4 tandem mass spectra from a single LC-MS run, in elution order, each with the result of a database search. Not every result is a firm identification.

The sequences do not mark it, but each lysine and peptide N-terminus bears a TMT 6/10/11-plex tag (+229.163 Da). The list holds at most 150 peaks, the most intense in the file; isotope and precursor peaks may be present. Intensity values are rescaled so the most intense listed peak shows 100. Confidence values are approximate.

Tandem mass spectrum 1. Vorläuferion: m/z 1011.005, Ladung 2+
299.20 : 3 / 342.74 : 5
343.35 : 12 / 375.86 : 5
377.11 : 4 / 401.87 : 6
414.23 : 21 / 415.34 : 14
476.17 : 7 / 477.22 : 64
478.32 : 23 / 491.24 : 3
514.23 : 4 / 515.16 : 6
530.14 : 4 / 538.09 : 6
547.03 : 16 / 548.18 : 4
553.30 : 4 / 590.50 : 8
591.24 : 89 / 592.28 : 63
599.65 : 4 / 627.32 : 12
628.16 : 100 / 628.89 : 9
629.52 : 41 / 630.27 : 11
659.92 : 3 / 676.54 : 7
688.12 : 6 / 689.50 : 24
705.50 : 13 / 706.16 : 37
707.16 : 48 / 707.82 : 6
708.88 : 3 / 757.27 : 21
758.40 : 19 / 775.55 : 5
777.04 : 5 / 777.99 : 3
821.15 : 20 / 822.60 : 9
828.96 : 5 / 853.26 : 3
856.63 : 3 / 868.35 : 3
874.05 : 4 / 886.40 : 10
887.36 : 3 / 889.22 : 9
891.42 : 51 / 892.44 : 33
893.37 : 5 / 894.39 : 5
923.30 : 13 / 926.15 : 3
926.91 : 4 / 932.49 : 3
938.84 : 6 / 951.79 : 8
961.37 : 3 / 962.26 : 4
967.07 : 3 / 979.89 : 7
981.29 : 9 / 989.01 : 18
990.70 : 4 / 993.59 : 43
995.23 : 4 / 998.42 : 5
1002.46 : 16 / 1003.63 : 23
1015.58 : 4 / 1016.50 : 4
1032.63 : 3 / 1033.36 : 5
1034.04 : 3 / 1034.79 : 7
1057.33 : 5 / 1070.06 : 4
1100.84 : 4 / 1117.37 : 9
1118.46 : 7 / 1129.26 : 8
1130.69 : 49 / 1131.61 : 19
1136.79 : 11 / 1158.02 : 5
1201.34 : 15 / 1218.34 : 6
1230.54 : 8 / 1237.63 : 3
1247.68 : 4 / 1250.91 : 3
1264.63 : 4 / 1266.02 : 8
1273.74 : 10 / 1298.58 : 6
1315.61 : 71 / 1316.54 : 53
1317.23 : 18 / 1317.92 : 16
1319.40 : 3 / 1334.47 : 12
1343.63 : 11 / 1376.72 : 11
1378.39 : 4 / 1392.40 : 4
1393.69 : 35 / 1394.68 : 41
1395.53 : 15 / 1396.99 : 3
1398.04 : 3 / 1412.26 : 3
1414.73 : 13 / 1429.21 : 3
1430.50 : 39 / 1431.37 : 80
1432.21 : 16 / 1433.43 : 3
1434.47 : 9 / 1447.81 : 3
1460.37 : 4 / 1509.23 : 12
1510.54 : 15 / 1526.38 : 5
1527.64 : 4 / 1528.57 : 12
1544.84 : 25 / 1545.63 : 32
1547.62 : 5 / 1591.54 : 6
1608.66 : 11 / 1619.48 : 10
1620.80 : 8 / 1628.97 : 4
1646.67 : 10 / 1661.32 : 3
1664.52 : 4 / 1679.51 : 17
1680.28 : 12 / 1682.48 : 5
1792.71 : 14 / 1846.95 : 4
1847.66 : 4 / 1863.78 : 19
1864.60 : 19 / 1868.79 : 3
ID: LAVDEEENADN[+0.9840]NTK
Confidence in the match: 60%
Other candidates: LAVDEEEN[+0.9840]ADNNTK 20%; LAVDEEENADNN[+0.9840]TK 15%
Same sequence; the site is what is uncertain.
Interpreted peaks (top candidate):
| m/z | ion |
|---|---|
| 628.16 | b4 |
| 591.24 | y3 |
| 1315.61 | b10 |
| 477.22 | y2 |
| 1316.54 | b10 13C |
| 1430.50 | b11 |
| 706.16 | y4 |
| 1393.69 | y10 |
| 478.32 | y2 13C |
| 757.27 | b5 |
| 414.23 | b2 |
| 821.15 | y5 |
| 343.35 | b1 |
| 886.40 | b6 |
| 1117.37 | y8-H2O |
| 1129.26 | b8 |
| 1298.58 | b10-NH3 |
| 1015.58 | b7 |
| 1527.64 | b12-NH3 |
| 887.36 | b6 13C |
| 868.35 | b6-H2O |

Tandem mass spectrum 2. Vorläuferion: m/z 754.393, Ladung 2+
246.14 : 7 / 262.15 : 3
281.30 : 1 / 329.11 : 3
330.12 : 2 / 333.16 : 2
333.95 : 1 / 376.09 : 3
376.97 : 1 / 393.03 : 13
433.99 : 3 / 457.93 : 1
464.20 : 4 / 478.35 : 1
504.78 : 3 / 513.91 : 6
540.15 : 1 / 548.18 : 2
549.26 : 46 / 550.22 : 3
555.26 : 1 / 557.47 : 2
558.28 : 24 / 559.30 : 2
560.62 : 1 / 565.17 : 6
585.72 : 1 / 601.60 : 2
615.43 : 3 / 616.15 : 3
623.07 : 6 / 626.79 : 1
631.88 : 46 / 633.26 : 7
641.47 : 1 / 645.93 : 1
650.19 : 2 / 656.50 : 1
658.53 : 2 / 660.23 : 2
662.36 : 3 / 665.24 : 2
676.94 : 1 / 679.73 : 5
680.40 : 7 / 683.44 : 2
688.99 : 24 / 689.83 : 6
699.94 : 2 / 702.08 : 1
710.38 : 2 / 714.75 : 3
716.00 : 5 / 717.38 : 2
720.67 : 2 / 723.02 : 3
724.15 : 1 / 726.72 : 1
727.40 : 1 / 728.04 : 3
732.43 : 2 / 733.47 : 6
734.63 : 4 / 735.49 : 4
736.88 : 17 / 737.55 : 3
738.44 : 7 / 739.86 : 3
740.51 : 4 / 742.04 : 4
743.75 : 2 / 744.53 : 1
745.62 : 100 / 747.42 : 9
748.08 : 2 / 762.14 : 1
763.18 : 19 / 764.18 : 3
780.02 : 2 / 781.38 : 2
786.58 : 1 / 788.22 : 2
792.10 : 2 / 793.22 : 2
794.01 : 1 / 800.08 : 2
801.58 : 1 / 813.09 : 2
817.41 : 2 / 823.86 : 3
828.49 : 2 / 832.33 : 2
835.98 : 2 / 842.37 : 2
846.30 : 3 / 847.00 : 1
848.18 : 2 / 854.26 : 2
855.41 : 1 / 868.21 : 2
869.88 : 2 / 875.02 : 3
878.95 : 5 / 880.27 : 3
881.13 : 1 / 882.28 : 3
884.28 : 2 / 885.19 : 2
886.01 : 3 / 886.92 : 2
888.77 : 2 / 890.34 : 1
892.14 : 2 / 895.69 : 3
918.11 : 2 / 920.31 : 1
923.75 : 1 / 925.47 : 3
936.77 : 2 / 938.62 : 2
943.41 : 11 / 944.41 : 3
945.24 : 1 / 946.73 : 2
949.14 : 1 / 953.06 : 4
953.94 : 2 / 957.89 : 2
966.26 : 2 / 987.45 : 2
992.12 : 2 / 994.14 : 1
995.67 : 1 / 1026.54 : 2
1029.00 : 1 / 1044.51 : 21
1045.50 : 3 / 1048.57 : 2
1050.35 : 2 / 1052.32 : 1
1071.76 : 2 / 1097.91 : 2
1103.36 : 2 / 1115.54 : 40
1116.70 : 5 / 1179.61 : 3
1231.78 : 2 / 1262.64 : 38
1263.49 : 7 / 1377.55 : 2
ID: VEGTEPTTAFNL
Confidence in the match: 99%
Interpreted peaks:
| m/z | ion |
|---|---|
| 745.62 | prec-H2O²⁺ |
| 1115.54 | b9 |
| 1262.64 | b10 |
| 1044.51 | b8 |
| 763.18 | y7 |
| 393.03 | y3 |
| 943.41 | b7 |
| 1263.49 | b10 13C |
| 246.14 | y2 |
| 565.17 | y5 |
| 1116.70 | b9 13C |
| 464.20 | y4 |
| 764.18 | y7 13C |
| 944.41 | b7 13C |
| 329.11 | b1 |
| 925.47 | b7-H2O |
| 1045.50 | b8 13C |
| 1179.61 | y11 |
| 1026.54 | b8-H2O |
| 717.38 | a5 |

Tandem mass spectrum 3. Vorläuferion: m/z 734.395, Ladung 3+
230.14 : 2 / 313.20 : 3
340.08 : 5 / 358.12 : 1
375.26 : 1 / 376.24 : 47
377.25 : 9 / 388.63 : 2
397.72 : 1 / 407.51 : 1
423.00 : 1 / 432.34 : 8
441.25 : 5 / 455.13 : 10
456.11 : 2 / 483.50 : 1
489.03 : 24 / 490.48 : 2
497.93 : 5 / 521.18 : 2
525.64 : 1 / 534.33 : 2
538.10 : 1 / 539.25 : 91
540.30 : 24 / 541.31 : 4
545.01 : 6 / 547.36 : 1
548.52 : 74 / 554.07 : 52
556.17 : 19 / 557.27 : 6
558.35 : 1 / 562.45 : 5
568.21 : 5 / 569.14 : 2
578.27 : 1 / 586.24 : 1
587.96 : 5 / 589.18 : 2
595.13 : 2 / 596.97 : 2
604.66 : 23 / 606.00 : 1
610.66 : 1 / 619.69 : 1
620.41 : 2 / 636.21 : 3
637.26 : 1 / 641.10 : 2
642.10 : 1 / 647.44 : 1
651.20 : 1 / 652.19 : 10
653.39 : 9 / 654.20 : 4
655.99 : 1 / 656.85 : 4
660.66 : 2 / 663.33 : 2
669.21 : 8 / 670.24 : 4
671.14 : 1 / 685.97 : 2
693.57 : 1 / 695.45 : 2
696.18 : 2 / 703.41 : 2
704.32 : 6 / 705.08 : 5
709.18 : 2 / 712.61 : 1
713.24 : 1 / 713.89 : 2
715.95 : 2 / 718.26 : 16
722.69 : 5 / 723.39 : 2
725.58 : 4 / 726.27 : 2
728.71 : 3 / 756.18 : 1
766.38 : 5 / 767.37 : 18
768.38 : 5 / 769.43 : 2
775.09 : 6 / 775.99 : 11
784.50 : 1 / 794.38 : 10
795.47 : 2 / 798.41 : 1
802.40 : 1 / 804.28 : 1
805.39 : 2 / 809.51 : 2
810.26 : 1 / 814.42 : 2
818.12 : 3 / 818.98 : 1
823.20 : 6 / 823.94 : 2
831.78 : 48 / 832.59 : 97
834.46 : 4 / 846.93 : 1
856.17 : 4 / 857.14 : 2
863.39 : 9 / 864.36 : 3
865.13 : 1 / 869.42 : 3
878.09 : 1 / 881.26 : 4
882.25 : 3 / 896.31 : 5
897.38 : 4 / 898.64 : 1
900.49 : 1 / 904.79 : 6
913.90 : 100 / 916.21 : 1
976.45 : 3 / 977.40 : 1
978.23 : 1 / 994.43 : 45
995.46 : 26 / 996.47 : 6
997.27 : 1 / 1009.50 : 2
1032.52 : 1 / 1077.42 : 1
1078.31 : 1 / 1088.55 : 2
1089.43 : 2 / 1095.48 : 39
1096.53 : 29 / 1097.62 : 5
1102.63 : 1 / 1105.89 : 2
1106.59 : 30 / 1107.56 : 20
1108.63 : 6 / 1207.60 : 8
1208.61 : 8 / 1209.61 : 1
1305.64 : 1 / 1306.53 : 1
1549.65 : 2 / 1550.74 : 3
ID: YGGESASITPLEDLYK
Confidence in the match: 99%
Interpreted peaks:
| m/z | ion |
|---|---|
| 913.90 | b15²⁺ |
| 539.25 | y2 |
| 548.52 | b9²⁺ |
| 554.07 | y7²⁺ |
| 831.78 | b14²⁺ |
| 376.24 | y1 |
| 994.43 | b8 |
| 1095.48 | b9 |
| 1106.59 | y7 |
| 1096.53 | b9 13C |
| 995.46 | b8 13C |
| 540.30 | y2 13C |
| 604.66 | y8²⁺ |
| 1107.56 | y7 13C |
| 767.37 | y4 |
| 718.26 | b12²⁺ |
| 794.38 | b6 |
| 863.39 | b7-H2O |
| 377.25 | y1 13C |
| 1207.60 | y8 |
| 704.32 | y10²⁺ |
| 768.38 | y4 13C |
| 881.26 | b7 |
| 864.36 | b7-H2O 13C |
| 976.45 | b8-H2O |
| 636.21 | b4 |
| 1088.55 | y7-H2O |
| 795.47 | b6 13C |
| 1089.43 | y7-H2O 13C |
| 977.40 | b8-H2O 13C |
| 637.26 | b4 13C |

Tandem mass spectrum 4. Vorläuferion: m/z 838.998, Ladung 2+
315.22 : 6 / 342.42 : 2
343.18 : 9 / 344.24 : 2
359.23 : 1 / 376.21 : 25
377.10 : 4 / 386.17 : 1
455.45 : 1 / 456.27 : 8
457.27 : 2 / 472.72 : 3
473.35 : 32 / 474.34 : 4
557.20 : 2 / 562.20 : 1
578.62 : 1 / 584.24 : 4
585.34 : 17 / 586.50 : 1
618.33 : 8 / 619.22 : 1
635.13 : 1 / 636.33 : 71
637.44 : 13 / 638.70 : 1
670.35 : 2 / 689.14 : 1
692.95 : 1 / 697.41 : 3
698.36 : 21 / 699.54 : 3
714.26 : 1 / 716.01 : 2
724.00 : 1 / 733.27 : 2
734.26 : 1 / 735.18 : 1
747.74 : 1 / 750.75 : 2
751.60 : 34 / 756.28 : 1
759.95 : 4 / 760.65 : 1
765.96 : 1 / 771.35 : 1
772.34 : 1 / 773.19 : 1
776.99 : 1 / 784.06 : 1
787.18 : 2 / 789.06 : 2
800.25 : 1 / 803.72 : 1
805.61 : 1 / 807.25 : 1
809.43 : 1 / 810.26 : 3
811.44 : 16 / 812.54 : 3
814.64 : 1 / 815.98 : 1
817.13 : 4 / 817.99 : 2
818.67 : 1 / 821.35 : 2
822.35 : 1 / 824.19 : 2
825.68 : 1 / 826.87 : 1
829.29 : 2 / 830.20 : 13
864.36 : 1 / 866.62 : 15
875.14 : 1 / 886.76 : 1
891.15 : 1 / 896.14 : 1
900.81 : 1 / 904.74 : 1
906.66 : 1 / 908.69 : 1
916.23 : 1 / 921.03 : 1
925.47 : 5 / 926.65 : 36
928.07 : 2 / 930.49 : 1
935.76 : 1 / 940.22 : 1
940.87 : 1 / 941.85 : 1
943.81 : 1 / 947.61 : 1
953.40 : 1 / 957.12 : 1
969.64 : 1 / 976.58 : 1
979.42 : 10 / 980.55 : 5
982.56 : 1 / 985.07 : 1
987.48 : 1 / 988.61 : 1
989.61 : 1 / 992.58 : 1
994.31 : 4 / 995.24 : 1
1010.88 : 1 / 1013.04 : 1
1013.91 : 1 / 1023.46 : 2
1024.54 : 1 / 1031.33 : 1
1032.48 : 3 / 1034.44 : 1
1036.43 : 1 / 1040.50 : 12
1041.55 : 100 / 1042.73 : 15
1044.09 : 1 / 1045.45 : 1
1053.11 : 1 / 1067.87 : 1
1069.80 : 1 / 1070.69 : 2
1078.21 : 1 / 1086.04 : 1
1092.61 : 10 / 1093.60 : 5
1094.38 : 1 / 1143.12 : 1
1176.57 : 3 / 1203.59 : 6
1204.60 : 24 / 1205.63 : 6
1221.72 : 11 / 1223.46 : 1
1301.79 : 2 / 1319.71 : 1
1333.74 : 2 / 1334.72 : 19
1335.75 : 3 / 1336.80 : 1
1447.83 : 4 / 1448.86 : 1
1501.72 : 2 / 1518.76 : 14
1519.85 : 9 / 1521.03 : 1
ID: IIQ[+0.9840]LLDDYPK
Confidence in the match: 98%
Interpreted peaks:
| m/z | ion |
|---|---|
| 1041.55 | b7 |
| 636.33 | y3 |
| 926.65 | b6 |
| 751.60 | y4 |
| 473.35 | y2 |
| 376.21 | y1 |
| 1204.60 | b8 |
| 698.36 | b4 |
| 1334.72 | y9 |
| 585.34 | b3 |
| 811.44 | b5 |
| 1042.73 | b7 13C |
| 637.44 | y3 13C |
| 830.20 | prec-H2O²⁺ |
| 1221.72 | y8 |
| 979.42 | y6 |
| 1092.61 | y7 |
| 343.18 | b1 |
| 618.33 | y3-H2O |
| 456.27 | b2 |
| 315.22 | a1 |
| 1205.63 | b8 13C |
| 1203.59 | y8-H2O |
| 1093.60 | y7 13C |
| 980.55 | y6 13C |
| 474.34 | y2 13C |
| 377.10 | y1 13C |
| 1176.57 | a8 |
| 812.54 | b5 13C |
| 1335.75 | y9 13C |
| 699.54 | b4 13C |
| 457.27 | b2 13C |
| 557.20 | a3 |
| 586.50 | b3 13C |
| 619.22 | y3-H2O 13C |

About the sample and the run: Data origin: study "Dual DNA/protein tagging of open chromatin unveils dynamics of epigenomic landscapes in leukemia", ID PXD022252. The sample derives from Homo sapiens. The study introduces iDAPT, a combined transposase/peroxidase method that tags DNA and proteins at accessible chromatin, and uses iDAPT-MS to identify proteins bound to open chromatin. It was applied to human leukemia cell lines, including granulocytic differentiation of acute promyelocytic leukemia cells. Conditions are multiplexed by TMT labelling within each run. The sample: material: nuclear lysate; extract: streptavidin enrichment of biotin-tagged chromatin proteins. Proteins were proteolysed with trypsin. Instrument: LTQ Orbitrap; fragmentation: CID. Expect fragment mass errors of up to 0.5 m/z.